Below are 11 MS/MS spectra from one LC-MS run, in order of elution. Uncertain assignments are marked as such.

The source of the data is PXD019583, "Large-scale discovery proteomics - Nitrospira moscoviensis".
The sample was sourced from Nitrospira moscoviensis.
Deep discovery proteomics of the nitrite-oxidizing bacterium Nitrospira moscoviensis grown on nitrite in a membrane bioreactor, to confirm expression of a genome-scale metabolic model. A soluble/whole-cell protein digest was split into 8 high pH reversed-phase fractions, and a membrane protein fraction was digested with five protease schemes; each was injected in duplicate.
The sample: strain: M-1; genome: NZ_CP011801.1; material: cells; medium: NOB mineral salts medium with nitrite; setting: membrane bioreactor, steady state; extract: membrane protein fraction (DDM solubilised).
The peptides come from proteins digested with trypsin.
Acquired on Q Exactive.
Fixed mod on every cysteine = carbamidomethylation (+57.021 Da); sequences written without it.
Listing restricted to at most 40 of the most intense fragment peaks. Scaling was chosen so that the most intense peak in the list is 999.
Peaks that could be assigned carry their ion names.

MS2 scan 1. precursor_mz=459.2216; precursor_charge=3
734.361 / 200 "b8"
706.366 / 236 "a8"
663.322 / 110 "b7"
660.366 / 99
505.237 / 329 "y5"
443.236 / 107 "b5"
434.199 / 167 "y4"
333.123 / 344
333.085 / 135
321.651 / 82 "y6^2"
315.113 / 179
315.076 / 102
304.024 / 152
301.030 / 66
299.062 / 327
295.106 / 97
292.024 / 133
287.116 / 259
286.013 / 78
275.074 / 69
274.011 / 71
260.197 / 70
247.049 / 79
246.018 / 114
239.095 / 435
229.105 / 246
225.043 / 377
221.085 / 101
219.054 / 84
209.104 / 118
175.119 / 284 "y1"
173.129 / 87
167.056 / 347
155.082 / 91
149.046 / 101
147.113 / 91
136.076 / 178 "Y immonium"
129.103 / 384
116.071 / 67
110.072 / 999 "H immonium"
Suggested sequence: RAGTGYGAHASGDR (high, 90%)
Modified residues: none | Share of listed intensity explained: 35% | Residues whose order the peaks leave open: R1-G5, Y6-G7, S11-D13

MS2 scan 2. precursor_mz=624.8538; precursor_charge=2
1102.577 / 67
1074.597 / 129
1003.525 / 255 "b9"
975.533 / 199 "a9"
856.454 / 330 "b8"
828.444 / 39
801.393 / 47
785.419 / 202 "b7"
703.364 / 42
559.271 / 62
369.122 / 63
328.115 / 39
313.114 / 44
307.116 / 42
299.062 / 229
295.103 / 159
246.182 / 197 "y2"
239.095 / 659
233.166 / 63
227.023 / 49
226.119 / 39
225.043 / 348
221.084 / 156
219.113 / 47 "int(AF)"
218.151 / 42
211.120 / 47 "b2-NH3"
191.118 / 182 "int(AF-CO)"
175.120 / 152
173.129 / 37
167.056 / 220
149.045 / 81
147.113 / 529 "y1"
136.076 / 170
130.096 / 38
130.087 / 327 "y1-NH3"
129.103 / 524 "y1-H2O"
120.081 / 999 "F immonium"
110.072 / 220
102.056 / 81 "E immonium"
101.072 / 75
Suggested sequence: ARVELSEAFVK (high, 90%)
Modified residues: none | Share of listed intensity explained: 54% | Residues whose order the peaks leave open: A1-E7

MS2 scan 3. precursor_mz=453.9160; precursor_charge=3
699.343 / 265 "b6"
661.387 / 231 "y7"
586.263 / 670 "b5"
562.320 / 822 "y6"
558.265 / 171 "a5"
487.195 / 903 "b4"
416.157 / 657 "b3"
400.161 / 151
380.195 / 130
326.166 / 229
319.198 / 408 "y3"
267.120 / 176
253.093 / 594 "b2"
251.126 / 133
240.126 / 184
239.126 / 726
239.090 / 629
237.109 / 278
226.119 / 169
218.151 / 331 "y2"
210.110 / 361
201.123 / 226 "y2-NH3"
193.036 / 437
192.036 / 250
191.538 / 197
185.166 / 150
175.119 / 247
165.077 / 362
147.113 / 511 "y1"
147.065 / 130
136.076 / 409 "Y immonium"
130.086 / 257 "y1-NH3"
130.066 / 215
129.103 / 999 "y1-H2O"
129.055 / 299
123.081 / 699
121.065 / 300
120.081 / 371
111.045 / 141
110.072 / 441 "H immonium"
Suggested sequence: DHYAVLVGSVTAK (very high, 99%)
Modified residues: none | Share of listed intensity explained: 53% | Residues whose order the peaks leave open: D1-H2, G8-V10

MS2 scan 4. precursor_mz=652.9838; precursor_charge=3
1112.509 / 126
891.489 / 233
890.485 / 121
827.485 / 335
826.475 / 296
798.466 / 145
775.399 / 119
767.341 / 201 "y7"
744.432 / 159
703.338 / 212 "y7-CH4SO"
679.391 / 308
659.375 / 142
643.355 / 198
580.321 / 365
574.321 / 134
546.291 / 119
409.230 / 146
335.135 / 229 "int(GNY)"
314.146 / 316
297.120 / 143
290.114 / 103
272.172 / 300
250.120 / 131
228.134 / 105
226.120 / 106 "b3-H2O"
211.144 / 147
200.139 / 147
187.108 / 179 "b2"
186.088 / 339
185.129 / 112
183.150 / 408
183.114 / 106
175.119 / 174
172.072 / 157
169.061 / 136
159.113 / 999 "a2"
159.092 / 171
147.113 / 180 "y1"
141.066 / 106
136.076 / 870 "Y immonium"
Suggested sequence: SVGNYIALEDKPGDM(+15.99)FGK (low, 60%) / another sequence or form (low, 40%)

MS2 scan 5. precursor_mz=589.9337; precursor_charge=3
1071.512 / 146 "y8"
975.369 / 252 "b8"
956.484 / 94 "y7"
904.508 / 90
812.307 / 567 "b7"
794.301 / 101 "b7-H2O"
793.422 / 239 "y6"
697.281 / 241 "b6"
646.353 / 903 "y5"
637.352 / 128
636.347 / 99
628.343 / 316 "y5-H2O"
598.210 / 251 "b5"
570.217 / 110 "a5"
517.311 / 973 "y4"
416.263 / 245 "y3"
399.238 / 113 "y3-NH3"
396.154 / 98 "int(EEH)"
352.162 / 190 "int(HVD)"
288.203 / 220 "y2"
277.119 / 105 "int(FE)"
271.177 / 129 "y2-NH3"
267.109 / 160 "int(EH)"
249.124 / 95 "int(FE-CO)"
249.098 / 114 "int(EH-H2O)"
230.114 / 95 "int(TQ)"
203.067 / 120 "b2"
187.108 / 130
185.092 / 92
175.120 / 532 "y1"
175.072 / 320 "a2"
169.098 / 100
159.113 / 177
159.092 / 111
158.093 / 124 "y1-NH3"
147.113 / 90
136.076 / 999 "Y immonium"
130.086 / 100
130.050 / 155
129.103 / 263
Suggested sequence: DSEEHVDYFETQLR (very high, 99%)
Modified residues: none | Share of listed intensity explained: 84% | Residues whose order the peaks leave open: D1-S2, E3-H5

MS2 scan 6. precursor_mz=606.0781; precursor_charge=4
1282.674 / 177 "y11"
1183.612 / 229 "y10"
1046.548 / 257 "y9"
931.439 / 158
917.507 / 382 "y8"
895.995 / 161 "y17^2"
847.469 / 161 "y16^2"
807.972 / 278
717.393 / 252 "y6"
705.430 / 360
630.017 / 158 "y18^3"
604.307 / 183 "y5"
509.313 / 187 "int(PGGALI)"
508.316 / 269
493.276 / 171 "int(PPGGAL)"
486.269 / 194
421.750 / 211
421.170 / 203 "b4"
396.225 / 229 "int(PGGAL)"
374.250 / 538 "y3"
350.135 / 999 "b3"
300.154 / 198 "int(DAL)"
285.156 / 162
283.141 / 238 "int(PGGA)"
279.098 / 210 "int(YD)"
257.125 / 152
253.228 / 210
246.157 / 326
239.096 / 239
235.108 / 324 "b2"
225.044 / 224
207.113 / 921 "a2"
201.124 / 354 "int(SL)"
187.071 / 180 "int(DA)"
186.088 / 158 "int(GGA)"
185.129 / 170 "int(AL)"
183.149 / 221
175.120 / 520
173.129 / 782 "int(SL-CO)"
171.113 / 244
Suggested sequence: AYDALPPGGALIVHESLIDDARK (very high, 99%)
Modified residues: none | Share of listed intensity explained: 67% | Residues whose order the peaks leave open: A1-Y2, G8-I12, S16-L17, A21-K23

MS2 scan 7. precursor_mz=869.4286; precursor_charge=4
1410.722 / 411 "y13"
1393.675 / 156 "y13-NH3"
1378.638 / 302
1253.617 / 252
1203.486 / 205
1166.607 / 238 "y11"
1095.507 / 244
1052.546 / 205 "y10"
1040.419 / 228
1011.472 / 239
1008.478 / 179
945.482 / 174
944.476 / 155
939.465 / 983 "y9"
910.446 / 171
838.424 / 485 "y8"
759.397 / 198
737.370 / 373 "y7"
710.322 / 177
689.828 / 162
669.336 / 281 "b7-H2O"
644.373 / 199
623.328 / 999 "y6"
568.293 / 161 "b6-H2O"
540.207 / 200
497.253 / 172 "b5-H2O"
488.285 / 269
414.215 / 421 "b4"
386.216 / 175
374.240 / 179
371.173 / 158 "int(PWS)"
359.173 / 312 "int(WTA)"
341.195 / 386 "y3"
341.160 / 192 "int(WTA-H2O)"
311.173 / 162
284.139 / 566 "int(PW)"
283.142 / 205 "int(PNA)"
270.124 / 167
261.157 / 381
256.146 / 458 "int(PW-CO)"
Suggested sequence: AGVWTATPWSGAGLAVHTGEDPFNITTNPNAHGK (high, 90%)
Modified residues: none | Share of listed intensity explained: 62% | Residues whose order the peaks leave open: A1-W4, T5-D21, P22-F23, P29-A31, H32-K34
Likely co-fragmented peptide: YDQTSHSGYYFIDSEEGVWNM(+15.99)GQDGVNLGGK, charge 4, m/z 868.13; its peaks: y3 261.157, y4 374.240, y5 488.285, y7 644.373, y8 759.397

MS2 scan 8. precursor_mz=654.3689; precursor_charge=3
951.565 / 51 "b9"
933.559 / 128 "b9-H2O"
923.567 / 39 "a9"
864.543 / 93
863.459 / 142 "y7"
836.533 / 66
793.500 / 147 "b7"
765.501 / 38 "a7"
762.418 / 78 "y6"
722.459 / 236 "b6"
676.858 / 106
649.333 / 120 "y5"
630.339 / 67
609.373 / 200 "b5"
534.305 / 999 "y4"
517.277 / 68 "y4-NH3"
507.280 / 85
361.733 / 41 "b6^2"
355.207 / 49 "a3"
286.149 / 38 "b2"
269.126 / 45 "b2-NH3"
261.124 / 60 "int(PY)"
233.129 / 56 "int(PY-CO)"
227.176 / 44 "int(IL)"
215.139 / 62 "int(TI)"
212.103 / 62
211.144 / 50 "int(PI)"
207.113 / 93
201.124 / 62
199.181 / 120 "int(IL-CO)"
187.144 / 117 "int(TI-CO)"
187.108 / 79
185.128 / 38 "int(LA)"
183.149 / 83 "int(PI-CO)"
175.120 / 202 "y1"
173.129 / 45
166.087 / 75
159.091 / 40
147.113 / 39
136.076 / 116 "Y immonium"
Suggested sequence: ERPILLAASFTIDPYVR (very high, 99%)
Modified residues: none | Share of listed intensity explained: 79% | Residues whose order the peaks leave open: E1-R2, P3-L5, A8-S9, P14-V16

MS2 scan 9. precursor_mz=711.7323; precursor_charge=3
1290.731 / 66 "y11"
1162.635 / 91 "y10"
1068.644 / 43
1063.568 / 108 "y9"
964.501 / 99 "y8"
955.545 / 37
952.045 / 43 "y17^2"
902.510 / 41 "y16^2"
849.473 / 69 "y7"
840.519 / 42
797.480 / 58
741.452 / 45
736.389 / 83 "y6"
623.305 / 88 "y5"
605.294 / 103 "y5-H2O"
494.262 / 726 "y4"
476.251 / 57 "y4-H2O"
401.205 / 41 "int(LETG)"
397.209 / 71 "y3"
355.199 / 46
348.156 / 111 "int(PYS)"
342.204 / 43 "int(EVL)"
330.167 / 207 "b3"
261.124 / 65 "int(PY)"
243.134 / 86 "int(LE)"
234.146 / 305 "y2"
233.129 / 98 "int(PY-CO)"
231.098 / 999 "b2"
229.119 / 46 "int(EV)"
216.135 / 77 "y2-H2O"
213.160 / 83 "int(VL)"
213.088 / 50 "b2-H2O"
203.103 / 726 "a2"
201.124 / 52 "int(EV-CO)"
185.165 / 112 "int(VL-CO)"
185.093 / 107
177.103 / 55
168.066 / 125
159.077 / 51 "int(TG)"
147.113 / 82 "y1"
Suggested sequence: TEVLETGIKVVDLLEPYSK (very high, 99%)
Modified residues: none | Share of listed intensity explained: 90% | Residues whose order the peaks leave open: T1-E2, L4-I8

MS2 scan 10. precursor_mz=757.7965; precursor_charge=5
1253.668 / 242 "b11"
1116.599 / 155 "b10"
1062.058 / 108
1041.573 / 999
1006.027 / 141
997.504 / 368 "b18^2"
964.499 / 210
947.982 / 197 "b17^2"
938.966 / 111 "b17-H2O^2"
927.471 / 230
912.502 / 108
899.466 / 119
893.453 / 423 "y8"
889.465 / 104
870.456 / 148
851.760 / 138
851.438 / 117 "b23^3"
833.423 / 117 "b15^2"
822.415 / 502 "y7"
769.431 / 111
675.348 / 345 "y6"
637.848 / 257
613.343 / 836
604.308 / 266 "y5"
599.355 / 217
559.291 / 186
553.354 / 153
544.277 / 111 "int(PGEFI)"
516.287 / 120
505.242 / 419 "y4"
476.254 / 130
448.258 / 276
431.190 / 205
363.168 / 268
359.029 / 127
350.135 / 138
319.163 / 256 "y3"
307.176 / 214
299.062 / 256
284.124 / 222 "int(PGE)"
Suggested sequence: VVFSRPLTTDHPEADTQVKPGEFINIAFAVWDGK (high, 90%)
Modified residues: none | Share of listed intensity explained: 40% | Residues whose order the peaks leave open: V1-D10, P12-D15, T16-Q17, K19-F23, I24-I26, D32-K34

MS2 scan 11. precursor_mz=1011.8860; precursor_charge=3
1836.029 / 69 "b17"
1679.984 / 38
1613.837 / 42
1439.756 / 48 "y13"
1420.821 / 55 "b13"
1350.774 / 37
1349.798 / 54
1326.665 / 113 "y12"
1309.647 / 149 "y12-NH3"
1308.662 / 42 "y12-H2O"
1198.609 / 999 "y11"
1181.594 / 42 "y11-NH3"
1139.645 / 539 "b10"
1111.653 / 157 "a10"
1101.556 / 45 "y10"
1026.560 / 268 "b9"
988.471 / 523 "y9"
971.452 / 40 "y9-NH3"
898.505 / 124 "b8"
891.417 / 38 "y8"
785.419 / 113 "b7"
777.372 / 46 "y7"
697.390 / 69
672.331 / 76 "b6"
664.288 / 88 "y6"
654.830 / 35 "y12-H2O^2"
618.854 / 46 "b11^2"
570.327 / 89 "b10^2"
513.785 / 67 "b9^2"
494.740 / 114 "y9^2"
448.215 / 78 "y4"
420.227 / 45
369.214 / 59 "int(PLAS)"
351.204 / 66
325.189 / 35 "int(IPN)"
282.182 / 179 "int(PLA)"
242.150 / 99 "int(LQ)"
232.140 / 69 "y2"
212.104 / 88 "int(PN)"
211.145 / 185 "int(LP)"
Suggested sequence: DGTRIEILQLPLASSLQPIPNLSESEGR (very high, 99%)
Modified residues: none | Share of listed intensity explained: 93% | Residues whose order the peaks leave open: D1-E6, L12-A13, S23-E24, S25-E26, G27-R28